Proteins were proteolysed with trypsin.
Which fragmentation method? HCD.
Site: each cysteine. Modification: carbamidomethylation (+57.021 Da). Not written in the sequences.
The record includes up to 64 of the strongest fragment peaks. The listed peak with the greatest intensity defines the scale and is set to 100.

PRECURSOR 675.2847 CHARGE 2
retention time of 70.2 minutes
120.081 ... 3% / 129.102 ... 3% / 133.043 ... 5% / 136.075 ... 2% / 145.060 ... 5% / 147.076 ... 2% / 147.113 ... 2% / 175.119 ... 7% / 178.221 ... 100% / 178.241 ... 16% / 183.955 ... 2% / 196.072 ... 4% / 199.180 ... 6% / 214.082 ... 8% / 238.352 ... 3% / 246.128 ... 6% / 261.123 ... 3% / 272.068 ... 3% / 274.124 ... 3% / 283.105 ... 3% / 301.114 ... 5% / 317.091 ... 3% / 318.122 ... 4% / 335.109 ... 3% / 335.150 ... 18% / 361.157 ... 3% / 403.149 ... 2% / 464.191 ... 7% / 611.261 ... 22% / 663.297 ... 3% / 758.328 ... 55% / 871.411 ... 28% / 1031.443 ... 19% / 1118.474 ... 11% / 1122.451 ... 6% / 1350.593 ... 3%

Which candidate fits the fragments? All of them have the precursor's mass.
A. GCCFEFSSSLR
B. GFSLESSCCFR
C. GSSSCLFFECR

C, which is GSSSCLFFECR.

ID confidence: very strong
Peaks accounted for: 175.119: y1; 335.150: y2; 464.191: y3; 611.261: y4; 758.328: y5; 871.411: y6; 1031.443: y7; 1118.474: y8; 145.060: b2; 318.122: y2-NH3; 214.082: b3-H2O; 301.114: b4-H2O; 361.157: internal SCL; 120.081: imm F; 133.043: imm C(cam)